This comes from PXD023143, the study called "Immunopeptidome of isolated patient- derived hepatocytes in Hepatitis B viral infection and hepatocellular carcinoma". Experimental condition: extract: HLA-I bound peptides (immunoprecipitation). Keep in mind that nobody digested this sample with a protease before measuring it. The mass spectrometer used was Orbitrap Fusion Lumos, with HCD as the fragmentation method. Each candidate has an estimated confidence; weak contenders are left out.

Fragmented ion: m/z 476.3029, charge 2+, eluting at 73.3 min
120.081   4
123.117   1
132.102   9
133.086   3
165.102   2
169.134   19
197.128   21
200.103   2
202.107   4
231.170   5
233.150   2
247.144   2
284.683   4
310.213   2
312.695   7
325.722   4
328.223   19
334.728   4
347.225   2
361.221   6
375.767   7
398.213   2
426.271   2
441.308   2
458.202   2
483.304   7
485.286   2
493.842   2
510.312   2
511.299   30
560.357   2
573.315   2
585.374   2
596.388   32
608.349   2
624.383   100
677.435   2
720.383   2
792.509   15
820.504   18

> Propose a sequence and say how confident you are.
  RSPGILPVI, highly likely
  REPKLPVL, less likely

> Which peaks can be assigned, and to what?
| m/z | ion |
|---|---|
| 132.102 | y1 +I |
| 231.170 | y2 +V |
| 328.223 | y3 +P |
| 441.308 | y4 +L |
| 398.213 | b4 |
| 511.299 | b5 +I |
| 624.383 | b6 +L |
| 312.695 | b6^2 |
| 361.221 | b7^2 +P |
| 820.504 | b8 +V |
| 310.213 | y3-H2O |
| 483.304 | a5 |
| 596.388 | a6 |
| 792.509 | a8 |
| 169.134 | int. PV-CO |
| 197.128 | int. PV |

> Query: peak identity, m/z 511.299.
The m/z 511.299 peak is b5, meaning the first 5 residues (RSPGI), charge 1+.